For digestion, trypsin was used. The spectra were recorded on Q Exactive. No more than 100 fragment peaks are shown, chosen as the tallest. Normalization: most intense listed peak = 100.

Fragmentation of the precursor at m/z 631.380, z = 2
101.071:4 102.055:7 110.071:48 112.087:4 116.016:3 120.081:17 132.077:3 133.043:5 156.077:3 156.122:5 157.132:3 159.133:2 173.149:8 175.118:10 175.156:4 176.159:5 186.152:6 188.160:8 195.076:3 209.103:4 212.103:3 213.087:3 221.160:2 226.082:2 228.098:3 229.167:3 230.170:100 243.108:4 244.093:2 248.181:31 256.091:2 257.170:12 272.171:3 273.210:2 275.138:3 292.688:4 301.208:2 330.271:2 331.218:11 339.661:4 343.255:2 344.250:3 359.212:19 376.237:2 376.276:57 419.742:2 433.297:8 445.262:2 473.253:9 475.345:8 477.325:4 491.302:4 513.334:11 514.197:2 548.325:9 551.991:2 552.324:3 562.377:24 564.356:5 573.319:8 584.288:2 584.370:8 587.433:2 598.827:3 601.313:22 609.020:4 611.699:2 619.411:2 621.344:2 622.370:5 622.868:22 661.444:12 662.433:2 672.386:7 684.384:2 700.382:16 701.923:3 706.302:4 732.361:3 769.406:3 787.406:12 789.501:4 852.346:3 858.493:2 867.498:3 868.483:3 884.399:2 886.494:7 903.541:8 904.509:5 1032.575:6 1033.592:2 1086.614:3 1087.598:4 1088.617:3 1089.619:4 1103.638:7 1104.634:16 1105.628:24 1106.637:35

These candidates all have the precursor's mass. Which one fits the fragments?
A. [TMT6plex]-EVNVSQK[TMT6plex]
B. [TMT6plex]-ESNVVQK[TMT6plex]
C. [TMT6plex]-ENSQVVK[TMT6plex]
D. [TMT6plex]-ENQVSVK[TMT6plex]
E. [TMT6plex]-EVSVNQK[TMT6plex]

Answer: D
The number of matched b and y ions is 4 for A, 4 for B, 8 for C, 11 for D and 4 for E.

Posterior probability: 0.99
Matched peaks:
mz,ion
230.170,tag ion
376.276,y1
562.377,y3
601.313,b3
622.868,prec-NH3^2+
359.212,b1
700.382,b4
787.406,b5
661.444,y4
331.218,a1
473.253,b2
903.541,y6
573.319,a3
475.345,y2
102.055,immonium E
672.386,a4
622.370,prec-H2O^2+
789.501,y5
101.071,immonium Q
769.406,b5-H2O
445.262,a2
584.288,b3-NH3